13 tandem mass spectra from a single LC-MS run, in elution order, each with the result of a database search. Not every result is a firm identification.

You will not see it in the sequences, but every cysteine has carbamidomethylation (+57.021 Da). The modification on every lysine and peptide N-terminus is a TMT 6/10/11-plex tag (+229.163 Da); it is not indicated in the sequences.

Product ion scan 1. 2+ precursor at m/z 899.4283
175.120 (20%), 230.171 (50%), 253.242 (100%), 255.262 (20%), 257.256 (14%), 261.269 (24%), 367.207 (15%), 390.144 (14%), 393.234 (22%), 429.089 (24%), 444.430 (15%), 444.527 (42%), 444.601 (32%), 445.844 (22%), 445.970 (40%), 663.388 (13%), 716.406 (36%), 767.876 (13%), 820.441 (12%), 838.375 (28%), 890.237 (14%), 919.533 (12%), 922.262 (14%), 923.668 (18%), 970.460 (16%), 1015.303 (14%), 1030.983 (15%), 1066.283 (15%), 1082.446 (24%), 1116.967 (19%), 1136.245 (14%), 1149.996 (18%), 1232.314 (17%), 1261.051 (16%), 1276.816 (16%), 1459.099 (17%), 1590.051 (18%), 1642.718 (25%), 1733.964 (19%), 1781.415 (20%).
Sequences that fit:
1. YNSEDEDNVTQVR (0.90)
Mods: only the fixed ones; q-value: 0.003; Source protein: Catalase (A0A3Q2EEA2); Location: 432-444
Marked peaks: whole tag (230.171); y6+ (716.406); b5+ (838.375); b7+ (1082.446); b1+ (393.234); y1+ (175.120)

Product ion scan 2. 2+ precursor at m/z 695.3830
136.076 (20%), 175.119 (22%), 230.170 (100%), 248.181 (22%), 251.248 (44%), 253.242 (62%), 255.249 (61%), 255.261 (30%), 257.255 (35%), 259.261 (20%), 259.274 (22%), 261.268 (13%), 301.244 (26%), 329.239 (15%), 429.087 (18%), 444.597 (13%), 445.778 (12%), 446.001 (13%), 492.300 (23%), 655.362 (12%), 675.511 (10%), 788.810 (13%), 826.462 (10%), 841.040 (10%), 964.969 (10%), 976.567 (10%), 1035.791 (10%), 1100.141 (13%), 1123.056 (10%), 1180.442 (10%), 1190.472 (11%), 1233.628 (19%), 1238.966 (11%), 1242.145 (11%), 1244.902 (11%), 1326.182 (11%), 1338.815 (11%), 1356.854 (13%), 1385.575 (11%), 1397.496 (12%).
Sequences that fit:
1. VYYTTVTASR (0.90)
Mods: only the fixed ones; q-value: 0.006; Source protein: SH3 domain-binding glutamic acid-rich-like protein 3 (A0A3Q2D1Y2); Location: 5-14
Marked peaks: whole tag (230.170); a1+ (301.244); b2+ (492.300); y1+ (175.119); immonium Y (136.076); b1+ (329.239); b3+ (655.362)

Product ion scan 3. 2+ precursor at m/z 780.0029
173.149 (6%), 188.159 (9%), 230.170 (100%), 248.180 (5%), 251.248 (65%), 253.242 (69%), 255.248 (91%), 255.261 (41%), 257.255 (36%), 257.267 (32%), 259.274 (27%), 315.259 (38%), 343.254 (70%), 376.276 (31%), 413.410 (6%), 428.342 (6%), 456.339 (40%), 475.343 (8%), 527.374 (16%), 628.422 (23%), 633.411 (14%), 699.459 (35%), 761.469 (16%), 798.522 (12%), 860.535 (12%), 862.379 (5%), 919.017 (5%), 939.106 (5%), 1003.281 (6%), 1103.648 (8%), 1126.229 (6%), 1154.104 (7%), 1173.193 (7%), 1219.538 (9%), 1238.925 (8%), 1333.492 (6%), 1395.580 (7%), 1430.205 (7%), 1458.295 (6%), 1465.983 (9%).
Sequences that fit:
1. IIATAVQGTVK (0.99)
Mods: only the fixed ones; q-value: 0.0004; Source protein: Y-box binding protein 2 (A0A3Q2DPP5); Location: 25-35
Marked peaks: whole tag (230.170); b1+ (343.254); b2+ (456.339); a1+ (315.259); b5+ (699.459); y1+ (376.276); b4+ (628.422); b3+ (527.374); y5+ (761.469); y4+ (633.411); y6+ (860.535); b6+ (798.522); y9+ (1103.648); y2+ (475.343); a2+ (428.342)

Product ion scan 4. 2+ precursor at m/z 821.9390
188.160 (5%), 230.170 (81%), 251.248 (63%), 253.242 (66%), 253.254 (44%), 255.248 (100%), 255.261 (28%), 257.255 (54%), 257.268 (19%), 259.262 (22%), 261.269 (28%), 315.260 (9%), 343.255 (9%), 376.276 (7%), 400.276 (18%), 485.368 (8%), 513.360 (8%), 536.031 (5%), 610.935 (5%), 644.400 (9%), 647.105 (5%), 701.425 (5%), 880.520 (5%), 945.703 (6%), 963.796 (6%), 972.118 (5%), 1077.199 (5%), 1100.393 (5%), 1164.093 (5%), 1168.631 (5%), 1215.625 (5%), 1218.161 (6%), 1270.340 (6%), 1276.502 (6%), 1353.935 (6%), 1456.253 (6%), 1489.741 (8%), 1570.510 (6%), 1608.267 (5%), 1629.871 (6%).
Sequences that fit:
1. IGLMGYNCEK (0.90)
Mods: only the fixed ones; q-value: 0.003; Source protein: Alanine--glyoxylate aminotransferase (A0A3Q2FHK7); Location: 398-407
Marked peaks: whole tag (230.170); b2+ (400.276); b1+ (343.255); b4+ (644.400); a1+ (315.260); b3+ (513.360); a3+ (485.368); y1+ (376.276); b5+ (701.425)

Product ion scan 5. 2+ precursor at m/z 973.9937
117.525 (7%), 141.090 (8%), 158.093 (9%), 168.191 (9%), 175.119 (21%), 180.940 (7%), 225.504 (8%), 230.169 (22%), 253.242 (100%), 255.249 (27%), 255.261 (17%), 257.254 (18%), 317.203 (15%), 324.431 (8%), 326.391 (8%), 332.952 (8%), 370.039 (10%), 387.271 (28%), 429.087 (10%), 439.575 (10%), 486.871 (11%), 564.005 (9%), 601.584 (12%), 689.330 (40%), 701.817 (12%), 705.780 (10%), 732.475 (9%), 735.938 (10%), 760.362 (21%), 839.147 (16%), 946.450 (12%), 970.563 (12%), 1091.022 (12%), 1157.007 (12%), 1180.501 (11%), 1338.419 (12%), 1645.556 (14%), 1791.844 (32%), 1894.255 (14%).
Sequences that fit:
1. SQEDAWNNSAIDLVR (0.90)
Mods: only the fixed ones; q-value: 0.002
Marked peaks: b4+ (689.330); y3+ (387.271); whole tag (230.169); y1+ (175.119); b5+ (760.362); b1+ (317.203); b6+ (946.450); y1-NH3+ (158.093)

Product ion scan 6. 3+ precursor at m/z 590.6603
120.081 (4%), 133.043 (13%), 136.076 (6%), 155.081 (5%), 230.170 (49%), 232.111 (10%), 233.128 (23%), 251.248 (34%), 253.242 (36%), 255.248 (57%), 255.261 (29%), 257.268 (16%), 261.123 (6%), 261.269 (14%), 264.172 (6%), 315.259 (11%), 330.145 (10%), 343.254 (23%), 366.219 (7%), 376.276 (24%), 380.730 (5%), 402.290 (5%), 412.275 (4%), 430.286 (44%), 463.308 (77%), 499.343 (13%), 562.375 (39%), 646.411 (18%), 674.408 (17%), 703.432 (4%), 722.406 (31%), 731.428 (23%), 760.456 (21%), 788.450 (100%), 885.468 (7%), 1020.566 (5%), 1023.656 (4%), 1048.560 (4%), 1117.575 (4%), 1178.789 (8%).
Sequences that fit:
1. ISPFGGPYCVSK (0.99)
Mods: only the fixed ones; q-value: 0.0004; Source protein: Dehydrogenase/reductase (SDR family) member 9 (A0A3Q2DN16); Location: 170-181
Marked peaks: b6+ (788.450); y2+ (463.308); whole tag (230.170); b2+ (430.286); y3+ (562.375); y4+ (722.406); y1+ (376.276); b1+ (343.254); b5+ (731.428); int PY-CO (233.128); a6+ (760.456); a4+ (646.411); b4+ (674.408); a3+ (499.343); immonium C(cam) (133.043); a1+ (315.259); y5+ (885.468); immonium Y (136.076); int PY (261.123); a8+ (1020.566); int GP (155.081); a2+ (402.290); immonium F (120.081); b2-H2O+ (412.275); a5+ (703.432); b8+ (1048.560)

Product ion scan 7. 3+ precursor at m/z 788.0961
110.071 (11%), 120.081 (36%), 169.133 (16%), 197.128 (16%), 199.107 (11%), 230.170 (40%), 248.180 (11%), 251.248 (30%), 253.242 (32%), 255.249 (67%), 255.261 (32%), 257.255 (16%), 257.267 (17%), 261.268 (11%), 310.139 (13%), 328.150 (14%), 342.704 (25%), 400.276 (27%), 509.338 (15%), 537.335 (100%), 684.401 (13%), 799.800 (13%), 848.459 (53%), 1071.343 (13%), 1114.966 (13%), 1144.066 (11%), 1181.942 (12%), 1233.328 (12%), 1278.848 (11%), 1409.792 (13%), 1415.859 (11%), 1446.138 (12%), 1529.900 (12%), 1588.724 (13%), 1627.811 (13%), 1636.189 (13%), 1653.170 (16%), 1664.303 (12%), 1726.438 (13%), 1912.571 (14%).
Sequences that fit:
1. VAHFLSGFPETVPVYTVNR (0.60)
Marked peaks: b3+ (537.335); y7+ (848.459); whole tag (230.170); immonium F (120.081); b2+ (400.276); b4++ (342.704); a3+ (509.338); int PET (328.150); b4+ (684.401); int PET-H2O (310.139); immonium H (110.071)

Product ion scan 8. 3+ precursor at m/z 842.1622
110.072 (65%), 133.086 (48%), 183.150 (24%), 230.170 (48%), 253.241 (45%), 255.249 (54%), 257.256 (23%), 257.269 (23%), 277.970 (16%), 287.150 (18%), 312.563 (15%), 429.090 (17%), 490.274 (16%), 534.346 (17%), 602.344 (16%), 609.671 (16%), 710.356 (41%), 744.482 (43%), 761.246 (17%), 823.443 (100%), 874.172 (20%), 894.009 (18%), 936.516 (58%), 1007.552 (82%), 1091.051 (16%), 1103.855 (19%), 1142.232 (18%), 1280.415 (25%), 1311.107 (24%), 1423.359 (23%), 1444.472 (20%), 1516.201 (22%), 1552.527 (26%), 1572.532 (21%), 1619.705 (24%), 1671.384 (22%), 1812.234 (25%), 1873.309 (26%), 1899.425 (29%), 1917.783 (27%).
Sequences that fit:
1. SYTELIAHLNPIAQPLASK (0.90)
Mods: only the fixed ones; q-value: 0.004; Source protein: H/ACA ribonucleoprotein complex subunit 2 (A0A3Q2DRT6); Location: 27-45
Marked peaks: b5+ (823.443); b7+ (1007.552); immonium H (110.072); b6+ (936.516); whole tag (230.170); y5+ (744.482); b4+ (710.356); y3+ (534.346)

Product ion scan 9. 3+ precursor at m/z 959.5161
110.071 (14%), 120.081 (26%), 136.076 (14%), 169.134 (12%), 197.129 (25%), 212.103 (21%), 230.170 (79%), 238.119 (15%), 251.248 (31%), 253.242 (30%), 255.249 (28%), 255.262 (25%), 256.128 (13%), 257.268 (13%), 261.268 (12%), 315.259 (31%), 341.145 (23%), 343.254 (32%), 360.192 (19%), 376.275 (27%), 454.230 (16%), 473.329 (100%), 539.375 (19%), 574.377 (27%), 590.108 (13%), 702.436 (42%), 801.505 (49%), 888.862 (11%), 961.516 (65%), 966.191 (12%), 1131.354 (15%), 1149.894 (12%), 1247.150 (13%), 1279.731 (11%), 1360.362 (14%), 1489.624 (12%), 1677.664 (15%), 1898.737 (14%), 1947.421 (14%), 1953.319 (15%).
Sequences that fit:
1. IPVYVPTGFACFPNELMHTPK (0.90)
Mods: only the fixed ones; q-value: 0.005; Source protein: Epoxide hydrolase (A0A3Q2G855); Location: 388-408
Marked peaks: y2+ (473.329); whole tag (230.170); b5+ (801.505); b4+ (702.436); b1+ (343.254); a1+ (315.259); y1+ (376.275); y3+ (574.377); immonium F (120.081); int PNE (341.145); b3+ (539.375); int PVY (360.192); int PNEL (454.230); int PTG-H2O (238.119); immonium H (110.071); immonium Y (136.076); int PTG (256.128)

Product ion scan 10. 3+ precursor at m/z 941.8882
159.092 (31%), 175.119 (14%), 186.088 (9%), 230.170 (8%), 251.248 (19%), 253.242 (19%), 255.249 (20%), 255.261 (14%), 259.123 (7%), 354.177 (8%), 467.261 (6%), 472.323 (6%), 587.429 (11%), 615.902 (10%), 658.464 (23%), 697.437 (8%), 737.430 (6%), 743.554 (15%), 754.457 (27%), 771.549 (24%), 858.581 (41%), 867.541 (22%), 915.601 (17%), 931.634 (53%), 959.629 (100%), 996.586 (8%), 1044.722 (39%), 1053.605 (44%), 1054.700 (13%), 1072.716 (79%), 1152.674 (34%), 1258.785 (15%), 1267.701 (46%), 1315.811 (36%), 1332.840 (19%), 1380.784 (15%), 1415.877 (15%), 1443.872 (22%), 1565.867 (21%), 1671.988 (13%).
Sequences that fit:
1. KAISTLWGQIDVGEIGPQALIR (0.99)
Mods: only the fixed ones; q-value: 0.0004; Source protein: Hemoglobin subunit epsilon 1 (A0A3Q2GKV3); Location: 10-31
Marked peaks: b5+ (959.629); b6+ (1072.716); a5+ (931.634); y12+ (1267.701); y10+ (1053.605); b4+ (858.581); a6+ (1044.722); b8+ (1315.811); y11+ (1152.674); immonium W (159.092); y7+ (754.457); b3+ (771.549); b2+ (658.464); b9+ (1443.872); y8+ (867.541); y15+ (1565.867); a3+ (743.554); a9+ (1415.877); y13+ (1380.784); b7+ (1258.785); y1+ (175.119); b6-H2O+ (1054.700); b11+ (1671.988); b1+ (587.429); int GQ (186.088); whole tag (230.170); y9+ (996.586); y6+ (697.437); int GPQA (354.177); y4+ (472.323); y7-NH3+ (737.430)

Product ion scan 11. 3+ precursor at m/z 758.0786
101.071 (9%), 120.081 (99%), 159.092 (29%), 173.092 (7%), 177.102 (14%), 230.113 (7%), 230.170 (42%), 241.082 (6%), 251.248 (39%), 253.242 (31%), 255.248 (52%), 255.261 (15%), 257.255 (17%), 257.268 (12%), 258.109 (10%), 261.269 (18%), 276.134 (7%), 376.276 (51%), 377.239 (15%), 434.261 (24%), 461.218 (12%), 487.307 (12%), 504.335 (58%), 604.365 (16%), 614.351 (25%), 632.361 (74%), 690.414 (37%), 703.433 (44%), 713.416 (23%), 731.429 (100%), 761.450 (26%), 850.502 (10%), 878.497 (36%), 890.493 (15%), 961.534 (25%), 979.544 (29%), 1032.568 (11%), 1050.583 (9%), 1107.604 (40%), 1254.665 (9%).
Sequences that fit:
1. FGPTVFTAGFQEAWQK (0.99)
Mods: only the fixed ones; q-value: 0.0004; Source protein: Hemoglobin subunit epsilon 1 (A0A3Q2D152); Location: 119-134
Marked peaks: b5+ (731.429); immonium F (120.081); b4+ (632.361); y2+ (504.335); y1+ (376.276); a5+ (703.433); whole tag (230.170); b9+ (1107.604); y3+ (690.414); b6+ (878.497); immonium W (159.092); b7+ (979.544); y4+ (761.450); b7-H2O+ (961.534); b4-H2O+ (614.351); b2+ (434.261); b5-H2O+ (713.416); a4+ (604.365); b1+ (377.239); y5+ (890.493); y2-NH3+ (487.307); b8-H2O+ (1032.568); a6+ (850.502); int QE (258.109); b8+ (1050.583); immonium Q (101.071); b10+ (1254.665); int TA (173.092); int FQ (276.134); int TAG (230.113)

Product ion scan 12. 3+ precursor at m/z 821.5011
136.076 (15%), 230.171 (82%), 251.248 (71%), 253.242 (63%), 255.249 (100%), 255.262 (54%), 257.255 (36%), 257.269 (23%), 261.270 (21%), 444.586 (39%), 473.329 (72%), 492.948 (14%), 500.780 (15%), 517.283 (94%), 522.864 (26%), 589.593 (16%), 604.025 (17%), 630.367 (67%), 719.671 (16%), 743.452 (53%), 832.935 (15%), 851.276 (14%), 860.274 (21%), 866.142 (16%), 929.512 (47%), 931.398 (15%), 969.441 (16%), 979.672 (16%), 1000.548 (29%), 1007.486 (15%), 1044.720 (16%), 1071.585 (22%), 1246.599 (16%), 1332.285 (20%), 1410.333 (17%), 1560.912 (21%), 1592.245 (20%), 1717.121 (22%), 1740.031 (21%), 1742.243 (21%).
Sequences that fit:
1. TADIIADAAYAILTKPK (0.99)
Mods: only the fixed ones; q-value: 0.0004
Marked peaks: b3+ (517.283); whole tag (230.171); y2+ (473.329); b4+ (630.367); b5+ (743.452); b7+ (929.512); b8+ (1000.548); y5++ (522.864); b9+ (1071.585); y5+ (1044.720); immonium Y (136.076)

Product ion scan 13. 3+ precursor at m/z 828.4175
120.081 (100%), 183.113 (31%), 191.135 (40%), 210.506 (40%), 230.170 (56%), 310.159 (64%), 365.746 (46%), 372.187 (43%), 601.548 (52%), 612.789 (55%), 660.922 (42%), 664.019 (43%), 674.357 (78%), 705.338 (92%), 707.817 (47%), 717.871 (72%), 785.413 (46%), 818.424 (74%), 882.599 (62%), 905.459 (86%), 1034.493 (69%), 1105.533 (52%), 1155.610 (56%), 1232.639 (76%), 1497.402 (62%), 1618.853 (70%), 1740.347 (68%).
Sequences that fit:
1. SWDSLSEAFSVASAAAALSNNR (0.90)
Mods: only the fixed ones; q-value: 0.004
Marked peaks: immonium F (120.081); b4+ (705.338); b6+ (905.459); y6+ (674.357); b5+ (818.424); b7+ (1034.493); whole tag (230.170); b8+ (1105.533)

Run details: Source species: Cyprinodon variegatus. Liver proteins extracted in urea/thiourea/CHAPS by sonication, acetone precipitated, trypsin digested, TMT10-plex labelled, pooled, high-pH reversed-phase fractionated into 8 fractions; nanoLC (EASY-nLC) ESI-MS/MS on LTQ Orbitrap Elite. Conditions of this sample: run type: fraction series; material: liver; sex: male; TMT mix: 5 ethinyl estradiol 100 ng/L pools and 5 solvent control (DMSO) pools; time: 7 days exposure. Proteins were proteolysed with trypsin. The data come from LTQ Orbitrap Elite.